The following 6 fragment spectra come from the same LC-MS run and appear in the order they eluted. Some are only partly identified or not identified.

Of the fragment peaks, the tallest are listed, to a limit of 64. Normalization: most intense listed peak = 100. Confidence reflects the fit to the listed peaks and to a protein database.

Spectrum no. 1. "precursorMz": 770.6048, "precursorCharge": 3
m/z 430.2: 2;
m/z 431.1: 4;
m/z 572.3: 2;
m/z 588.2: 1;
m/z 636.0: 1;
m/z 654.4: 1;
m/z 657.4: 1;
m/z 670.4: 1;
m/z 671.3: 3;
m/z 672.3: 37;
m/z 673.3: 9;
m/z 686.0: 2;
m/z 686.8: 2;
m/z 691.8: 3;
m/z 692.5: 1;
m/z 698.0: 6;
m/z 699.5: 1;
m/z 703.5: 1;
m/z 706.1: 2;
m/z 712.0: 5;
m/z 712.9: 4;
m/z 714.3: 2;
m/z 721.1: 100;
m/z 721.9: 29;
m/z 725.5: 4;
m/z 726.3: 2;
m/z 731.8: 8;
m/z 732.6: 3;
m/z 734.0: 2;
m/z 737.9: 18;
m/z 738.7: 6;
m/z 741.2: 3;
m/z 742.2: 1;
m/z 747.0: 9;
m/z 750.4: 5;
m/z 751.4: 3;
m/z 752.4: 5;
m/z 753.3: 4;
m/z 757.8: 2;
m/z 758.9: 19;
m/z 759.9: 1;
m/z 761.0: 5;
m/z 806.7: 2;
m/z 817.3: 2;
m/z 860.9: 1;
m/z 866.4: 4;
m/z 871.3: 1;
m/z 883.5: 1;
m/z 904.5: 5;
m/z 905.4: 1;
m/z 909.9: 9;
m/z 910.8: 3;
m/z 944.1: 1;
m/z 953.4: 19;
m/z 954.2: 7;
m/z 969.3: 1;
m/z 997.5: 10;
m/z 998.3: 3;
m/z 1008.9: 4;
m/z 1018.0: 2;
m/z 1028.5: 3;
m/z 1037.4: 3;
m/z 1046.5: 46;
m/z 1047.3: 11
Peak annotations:
866.4  y14²⁺
909.9  y15²⁺ +S
953.4  y16²⁺ +S
1018.0  y17²⁺ +E
1046.5  y18²⁺ +G
747.0  y19³⁺ +F
817.3  y14-H3PO4²⁺
904.5  y16-H3PO4²⁺
997.5  y18-H3PO4²⁺
737.9  prec-H3PO4³⁺
Candidates:
- AFGESSTES[+79.9663]DEDEEEGC[+57.0215]SHK	less likely, 35%
- AFGESSTESDEDEEEGC[+57.0215]S[+79.9663]HK	less likely, 25%
- AFGESST[+79.9663]ESDEDEEEGC[+57.0215]SHK	less likely, 20%
These differ only in where the modification sits.
Organism: Mus musculus; Precursor neutral mass: 2308.793 Da

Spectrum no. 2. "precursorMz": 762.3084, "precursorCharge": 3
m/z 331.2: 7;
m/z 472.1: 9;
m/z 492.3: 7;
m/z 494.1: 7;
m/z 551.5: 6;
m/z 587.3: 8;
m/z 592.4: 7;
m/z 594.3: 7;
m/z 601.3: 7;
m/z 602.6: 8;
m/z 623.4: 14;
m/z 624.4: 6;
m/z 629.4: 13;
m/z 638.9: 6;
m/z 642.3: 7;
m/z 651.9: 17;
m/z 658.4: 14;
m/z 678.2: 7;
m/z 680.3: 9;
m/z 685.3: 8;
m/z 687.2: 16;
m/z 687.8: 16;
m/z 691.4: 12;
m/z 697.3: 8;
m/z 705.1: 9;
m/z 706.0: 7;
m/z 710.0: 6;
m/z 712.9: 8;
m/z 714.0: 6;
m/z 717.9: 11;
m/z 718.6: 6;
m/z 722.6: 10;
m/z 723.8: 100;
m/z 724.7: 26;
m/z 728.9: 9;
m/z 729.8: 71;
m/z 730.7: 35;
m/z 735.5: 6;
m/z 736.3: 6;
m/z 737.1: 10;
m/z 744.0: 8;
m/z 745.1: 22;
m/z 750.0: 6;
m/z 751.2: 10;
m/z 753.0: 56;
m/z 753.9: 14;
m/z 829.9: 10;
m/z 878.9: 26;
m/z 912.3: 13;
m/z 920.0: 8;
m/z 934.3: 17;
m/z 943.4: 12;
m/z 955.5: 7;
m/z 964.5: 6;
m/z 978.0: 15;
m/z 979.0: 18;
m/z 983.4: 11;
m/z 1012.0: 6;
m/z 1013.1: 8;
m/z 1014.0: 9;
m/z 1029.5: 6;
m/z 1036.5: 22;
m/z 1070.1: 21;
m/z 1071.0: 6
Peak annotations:
331.2  y3 +ALK
601.3  y7
658.4  y8 +G
912.3  y10 +S[+79.9663]S
983.4  y11 +A
492.3  y11²⁺
592.4  y13²⁺ +AE
705.1  y15²⁺ +PE
587.3  b11²⁺
651.9  b12²⁺ +E
687.2  b13²⁺ +A
978.0  b20²⁺
1070.1  b22²⁺ +AL
602.6  b12-H3PO4²⁺
964.5  b21-H3PO4²⁺
729.8  prec-H3PO4³⁺
Candidates:
- NHPGSDTS[+79.9663]PEAEAS[+79.9663]SGGGGVALK	less likely, 35%
- NHPGSDTS[+79.9663]PEAEASS[+79.9663]GGGGVALK	less likely, 30%
- NHPGS[+79.9663]DTSPEAEAS[+79.9663]SGGGGVALK	less likely, 15%
- NHPGS[+79.9663]DTSPEAEASS[+79.9663]GGGGVALK	less likely, 10%
These differ only in where the modification sits.
Organism: Mus musculus; Precursor neutral mass: 2283.903 Da

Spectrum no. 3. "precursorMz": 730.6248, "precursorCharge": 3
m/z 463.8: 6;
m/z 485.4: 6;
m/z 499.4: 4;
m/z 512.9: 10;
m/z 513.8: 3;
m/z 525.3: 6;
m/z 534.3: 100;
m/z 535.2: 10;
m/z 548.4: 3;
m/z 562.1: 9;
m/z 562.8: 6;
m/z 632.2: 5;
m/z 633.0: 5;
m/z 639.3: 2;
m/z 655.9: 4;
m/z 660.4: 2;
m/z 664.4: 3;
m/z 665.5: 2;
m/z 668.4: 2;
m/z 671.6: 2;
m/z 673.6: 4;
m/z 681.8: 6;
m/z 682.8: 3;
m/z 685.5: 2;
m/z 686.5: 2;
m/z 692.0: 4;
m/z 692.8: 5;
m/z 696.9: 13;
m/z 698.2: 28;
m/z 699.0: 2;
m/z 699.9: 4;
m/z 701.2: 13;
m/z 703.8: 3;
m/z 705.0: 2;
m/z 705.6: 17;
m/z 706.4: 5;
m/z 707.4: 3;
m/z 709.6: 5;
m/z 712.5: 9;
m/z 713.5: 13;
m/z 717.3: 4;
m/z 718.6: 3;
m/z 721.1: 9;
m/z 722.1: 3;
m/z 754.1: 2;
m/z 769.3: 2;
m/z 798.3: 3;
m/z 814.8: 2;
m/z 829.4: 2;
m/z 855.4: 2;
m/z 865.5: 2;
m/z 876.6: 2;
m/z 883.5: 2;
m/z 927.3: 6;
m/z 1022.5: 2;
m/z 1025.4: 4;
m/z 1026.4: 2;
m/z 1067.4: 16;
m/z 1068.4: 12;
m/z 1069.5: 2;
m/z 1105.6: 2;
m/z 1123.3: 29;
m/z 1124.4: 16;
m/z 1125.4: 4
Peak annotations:
1067.4  y9
534.3  y9²⁺
632.2  y11²⁺ +PV
696.9  y12²⁺ +E
798.3  b7
927.3  b8 +E
512.9  b9²⁺ +P
1123.3  b10 +V
705.6  y13-H3PO4²⁺
829.4  b8-H3PO4
1025.4  b10-H3PO4
562.1  b11-H3PO4²⁺ or b10²⁺
698.2  prec-H3PO4³⁺
1026.4  b10-H3PO4+i
1068.4  y9+i
1124.4  b10+i
Candidates:
- ASLS[+79.9663]PM[+15.9949]DEPVPDSES[+79.9663]PVEK	more likely than not, 75%
- AS[+79.9663]LSPM[+15.9949]DEPVPDSES[+79.9663]PVEK	less likely, 20%
These differ only in where the modification sits.
Organism: Mus musculus; Precursor neutral mass: 2188.853 Da

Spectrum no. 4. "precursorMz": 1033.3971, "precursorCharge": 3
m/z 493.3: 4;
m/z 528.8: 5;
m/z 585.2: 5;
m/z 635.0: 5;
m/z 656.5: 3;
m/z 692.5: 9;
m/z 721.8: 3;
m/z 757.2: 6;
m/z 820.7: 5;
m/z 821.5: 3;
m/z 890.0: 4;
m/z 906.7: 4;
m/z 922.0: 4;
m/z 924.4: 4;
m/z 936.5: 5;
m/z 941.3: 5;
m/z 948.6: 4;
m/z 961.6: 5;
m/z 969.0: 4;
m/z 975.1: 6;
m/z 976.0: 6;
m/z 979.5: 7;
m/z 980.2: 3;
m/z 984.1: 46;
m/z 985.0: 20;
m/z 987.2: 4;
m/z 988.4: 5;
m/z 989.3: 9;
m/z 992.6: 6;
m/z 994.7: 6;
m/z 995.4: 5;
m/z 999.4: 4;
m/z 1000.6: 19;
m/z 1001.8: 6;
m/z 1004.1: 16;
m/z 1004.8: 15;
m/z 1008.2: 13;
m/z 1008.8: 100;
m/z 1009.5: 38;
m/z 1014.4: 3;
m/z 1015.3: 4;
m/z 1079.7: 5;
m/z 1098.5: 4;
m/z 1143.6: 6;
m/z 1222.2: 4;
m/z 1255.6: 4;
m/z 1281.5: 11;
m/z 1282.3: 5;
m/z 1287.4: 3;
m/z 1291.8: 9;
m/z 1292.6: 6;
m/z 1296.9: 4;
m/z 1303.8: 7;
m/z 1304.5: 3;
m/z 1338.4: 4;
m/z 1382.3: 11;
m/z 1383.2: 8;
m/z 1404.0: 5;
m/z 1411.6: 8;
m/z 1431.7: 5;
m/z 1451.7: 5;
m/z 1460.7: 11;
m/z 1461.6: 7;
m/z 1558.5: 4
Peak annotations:
493.3  y5
1287.4  y11
1558.5  y14 +AAE
1143.6  y22²⁺
1291.8  y25²⁺ +PQA
1382.3  y26²⁺ +T[+79.9663]
941.3  b8
1281.5  b12
1222.2  b23²⁺
1404.0  b27²⁺
1460.7  b28²⁺ +L
924.4  b8-NH3
656.5  b14-H3PO4²⁺
721.8  b15-H3PO4²⁺
757.2  b16-H3PO4²⁺
922.0  b19-H3PO4²⁺
1411.6  b28-H3PO4²⁺
Candidates:
- S[+79.9663]PAT[+79.9663]PQAKPDGAAGMAAEEEEDEYSGGLC[+57.0215]	highly likely, 90%
Calculated monoisotopic mass: 3097.1607 Da; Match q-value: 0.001; Organism: Mus musculus; Precursor neutral mass: 3097.169 Da

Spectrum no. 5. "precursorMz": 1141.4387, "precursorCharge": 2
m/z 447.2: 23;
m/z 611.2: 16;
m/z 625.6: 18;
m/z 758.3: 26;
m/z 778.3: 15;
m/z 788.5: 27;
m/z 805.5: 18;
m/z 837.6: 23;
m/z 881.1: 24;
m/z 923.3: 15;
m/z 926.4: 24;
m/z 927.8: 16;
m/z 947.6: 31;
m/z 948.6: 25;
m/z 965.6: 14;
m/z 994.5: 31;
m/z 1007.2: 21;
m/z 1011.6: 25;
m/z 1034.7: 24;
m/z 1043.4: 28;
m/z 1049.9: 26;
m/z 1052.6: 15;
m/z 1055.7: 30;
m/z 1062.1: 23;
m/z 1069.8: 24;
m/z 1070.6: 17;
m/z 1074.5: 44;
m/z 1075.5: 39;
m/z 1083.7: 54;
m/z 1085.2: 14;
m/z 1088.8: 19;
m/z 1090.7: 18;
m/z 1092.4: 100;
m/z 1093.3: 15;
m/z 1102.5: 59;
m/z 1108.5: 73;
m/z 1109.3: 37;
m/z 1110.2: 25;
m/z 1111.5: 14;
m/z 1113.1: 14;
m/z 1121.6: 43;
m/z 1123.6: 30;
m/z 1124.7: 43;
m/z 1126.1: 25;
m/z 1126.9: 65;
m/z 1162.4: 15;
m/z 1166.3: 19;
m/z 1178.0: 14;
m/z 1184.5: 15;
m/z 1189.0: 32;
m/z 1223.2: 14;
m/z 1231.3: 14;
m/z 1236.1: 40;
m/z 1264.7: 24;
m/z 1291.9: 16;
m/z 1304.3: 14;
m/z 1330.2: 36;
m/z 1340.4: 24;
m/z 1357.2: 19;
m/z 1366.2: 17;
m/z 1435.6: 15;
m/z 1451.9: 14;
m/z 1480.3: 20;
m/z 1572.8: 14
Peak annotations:
447.2  y4
778.3  y7 +AME
1092.4  prec-H3PO4²⁺
Candidates:
- S[+79.9663]PESLSS[+79.9663]PAMEDLAMEWGGK	about even, 40%
- S[+79.9663]PESLS[+79.9663]SPAMEDLAMEWGGK	less likely, 15%
These differ only in where the modification sits.
Precursor neutral mass: 2280.863 Da

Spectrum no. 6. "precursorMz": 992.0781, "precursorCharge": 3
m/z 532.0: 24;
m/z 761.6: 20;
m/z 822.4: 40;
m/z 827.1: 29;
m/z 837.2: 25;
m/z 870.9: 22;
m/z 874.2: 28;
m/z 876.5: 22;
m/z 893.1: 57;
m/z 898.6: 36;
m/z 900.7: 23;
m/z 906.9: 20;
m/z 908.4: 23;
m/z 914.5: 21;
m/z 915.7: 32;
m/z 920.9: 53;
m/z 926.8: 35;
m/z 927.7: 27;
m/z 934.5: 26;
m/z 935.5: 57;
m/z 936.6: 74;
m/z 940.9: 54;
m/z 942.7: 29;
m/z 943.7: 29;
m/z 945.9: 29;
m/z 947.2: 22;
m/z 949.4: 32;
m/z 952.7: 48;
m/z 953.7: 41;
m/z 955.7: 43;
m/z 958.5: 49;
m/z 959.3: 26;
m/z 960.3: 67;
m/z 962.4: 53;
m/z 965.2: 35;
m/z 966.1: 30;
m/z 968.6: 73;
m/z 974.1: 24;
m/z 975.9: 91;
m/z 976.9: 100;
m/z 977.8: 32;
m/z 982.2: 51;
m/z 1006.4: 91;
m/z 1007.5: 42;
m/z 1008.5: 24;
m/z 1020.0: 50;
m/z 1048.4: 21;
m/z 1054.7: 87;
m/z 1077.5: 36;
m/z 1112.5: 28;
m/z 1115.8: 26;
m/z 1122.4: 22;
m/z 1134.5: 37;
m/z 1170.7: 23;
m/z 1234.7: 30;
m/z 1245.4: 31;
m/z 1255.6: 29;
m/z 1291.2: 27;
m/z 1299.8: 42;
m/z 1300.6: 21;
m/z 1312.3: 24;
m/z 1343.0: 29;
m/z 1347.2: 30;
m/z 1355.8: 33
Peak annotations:
822.4  y7
935.5  y8 +L
1006.4  y9 +A
1077.5  y10 +A
874.2  y16²⁺
893.1  b16²⁺
949.4  b17²⁺ +L
1134.5  b21²⁺
1234.7  b23²⁺ +AE
908.4  y17-H3PO4²⁺
900.7  b17-H3PO4²⁺
1291.2  b24-H2O²⁺
1007.5  y9+i
Candidates:
- SEPSS[+79.9663]PDHGSS[+79.9663]AIEQDLAALDAEMTQK	less likely, 20%
- S[+79.9663]EPSS[+79.9663]PDHGSSAIEQDLAALDAEMTQK	less likely, 15%
- SEPS[+79.9663]S[+79.9663]PDHGSSAIEQDLAALDAEMTQK	less likely, 10%
- SEPSS[+79.9663]PDHGS[+79.9663]SAIEQDLAALDAEMTQK	less likely, 10%
These differ only in where the modification sits.
Precursor neutral mass: 2973.212 Da

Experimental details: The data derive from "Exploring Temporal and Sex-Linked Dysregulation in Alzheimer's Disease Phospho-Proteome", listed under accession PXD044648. The sample was obtained from Mus musculus. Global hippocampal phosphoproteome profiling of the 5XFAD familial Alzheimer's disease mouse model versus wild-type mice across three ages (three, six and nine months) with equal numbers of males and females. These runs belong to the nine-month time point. Hippocampus lysed in 2% SDS with protease/phosphatase inhibitors, FASP digestion with LysC/trypsin, C18 desalting, TiO2 phosphopeptide enrichment; 300 ng injected, randomized; NanoAcquity UPLC with Orbitrap Elite LC-MS/MS. Recorded for this sample: material: hippocampus; time: 9 months of age; extract: TiO2-enriched phosphopeptides. Cleavage enzyme: trypsin. MS/MS on LTQ Orbitrap Elite, fragmentation by CID. Fragment tolerance: 0.5 m/z.